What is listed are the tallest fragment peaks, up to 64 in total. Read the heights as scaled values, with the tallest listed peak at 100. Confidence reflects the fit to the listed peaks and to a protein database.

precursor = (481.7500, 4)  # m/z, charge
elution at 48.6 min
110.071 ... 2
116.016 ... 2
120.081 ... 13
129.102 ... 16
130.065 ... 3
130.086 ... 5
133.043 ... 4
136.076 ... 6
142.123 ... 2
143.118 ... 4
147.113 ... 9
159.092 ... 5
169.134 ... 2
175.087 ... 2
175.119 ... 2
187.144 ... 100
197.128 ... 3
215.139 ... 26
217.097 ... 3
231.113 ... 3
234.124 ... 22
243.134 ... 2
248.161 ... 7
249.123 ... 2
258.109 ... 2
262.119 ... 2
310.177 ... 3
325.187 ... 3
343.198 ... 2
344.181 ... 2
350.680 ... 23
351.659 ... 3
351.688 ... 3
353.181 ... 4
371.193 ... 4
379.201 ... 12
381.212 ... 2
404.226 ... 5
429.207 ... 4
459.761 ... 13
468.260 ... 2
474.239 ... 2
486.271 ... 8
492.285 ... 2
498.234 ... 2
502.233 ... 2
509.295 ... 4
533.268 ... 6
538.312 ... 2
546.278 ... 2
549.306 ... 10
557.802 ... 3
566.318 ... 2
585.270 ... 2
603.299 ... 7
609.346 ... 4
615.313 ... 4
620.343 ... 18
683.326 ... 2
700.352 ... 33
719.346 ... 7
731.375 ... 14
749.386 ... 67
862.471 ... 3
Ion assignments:
  147.113 y1
  310.177 y2
  381.212 y3
  459.761 y8 2+
  509.295 y9 2+
  566.318 y10 2+
  474.239 y12 3+
  129.102 y1-H2O
  130.086 y1-NH3
  557.802 y10-NH3 2+
  486.271 b4-H2O
  615.313 b5-H2O
  249.123 a2
  120.081 immonium F
  133.043 immonium C(cam)
  136.076 immonium Y
Sequence: EFKVEC(cam)NVGRPQVAYK
Confidence: very likely, 90%
Elemental formula: C85H134N24O25S
Monoisotopic mass: 1922.9673 Da
Intensity explained: 18%
Measured neutral mass: 1922.971 Da
Residues whose order the peaks leave open: E1-V4, E5-C6, G9-V13
Probably mixed in: TIEAGIMTK/2 at m/z 482.26, with b2 215.139, y2 248.161, b3 344.181, y3 379.201, y4 492.285, y5 549.306, y6 620.343, y7 749.386, y8 862.471

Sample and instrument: The protein sample was treated with trypsin for digestion. Instrument: Orbitrap Exploris 480, HCD.